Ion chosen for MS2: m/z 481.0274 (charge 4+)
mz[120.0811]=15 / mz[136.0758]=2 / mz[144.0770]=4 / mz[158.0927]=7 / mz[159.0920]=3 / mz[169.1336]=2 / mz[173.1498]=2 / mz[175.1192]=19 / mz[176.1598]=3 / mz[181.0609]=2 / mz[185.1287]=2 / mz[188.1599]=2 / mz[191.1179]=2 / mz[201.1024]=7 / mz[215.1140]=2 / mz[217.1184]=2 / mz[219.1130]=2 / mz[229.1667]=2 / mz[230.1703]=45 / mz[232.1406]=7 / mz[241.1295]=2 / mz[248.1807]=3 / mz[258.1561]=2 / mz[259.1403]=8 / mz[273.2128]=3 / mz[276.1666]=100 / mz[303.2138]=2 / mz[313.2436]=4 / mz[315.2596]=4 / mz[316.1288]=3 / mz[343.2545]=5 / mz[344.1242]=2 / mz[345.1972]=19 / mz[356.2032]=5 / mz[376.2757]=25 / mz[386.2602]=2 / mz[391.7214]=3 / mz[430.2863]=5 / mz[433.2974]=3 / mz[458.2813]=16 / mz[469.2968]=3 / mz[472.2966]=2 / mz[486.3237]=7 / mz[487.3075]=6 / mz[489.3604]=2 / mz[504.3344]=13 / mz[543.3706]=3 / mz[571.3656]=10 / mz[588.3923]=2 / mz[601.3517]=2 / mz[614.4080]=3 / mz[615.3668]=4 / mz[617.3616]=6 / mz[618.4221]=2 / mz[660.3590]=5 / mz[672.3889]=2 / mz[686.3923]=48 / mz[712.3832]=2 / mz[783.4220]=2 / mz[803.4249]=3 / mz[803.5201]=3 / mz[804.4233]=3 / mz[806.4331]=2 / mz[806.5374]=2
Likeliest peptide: QK[TMT6plex]QDAFALASQQK[TMT6plex] (0.65) or something else (0.35)
Measured neutral mass: 1920.080 Da
Annotation:
| m/z | ion |
|---|---|
| 120.0811 | imm(F) |
| 230.1703 | intact tag |
| 356.2032 | b4-H2O 2+ |
| 376.2757 | y1 |
| 391.7214 | b5-H2O 2+ |
| 469.2968 | b2-NH3 |
| 486.3237 | b2 |
| 487.3075 | y2-NH3 |
| 504.3344 | y2 |
| 615.3668 | y3-NH3 |
| 712.3832 | b4-NH3 |
| 783.4220 | b5-NH3 |

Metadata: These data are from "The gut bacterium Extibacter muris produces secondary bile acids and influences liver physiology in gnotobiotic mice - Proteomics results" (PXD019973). organism=Mus musculus. Conditions of this sample: material: liver. For digestion, trypsin was used. The experiment used Q Exactive HF as its mass spectrometer.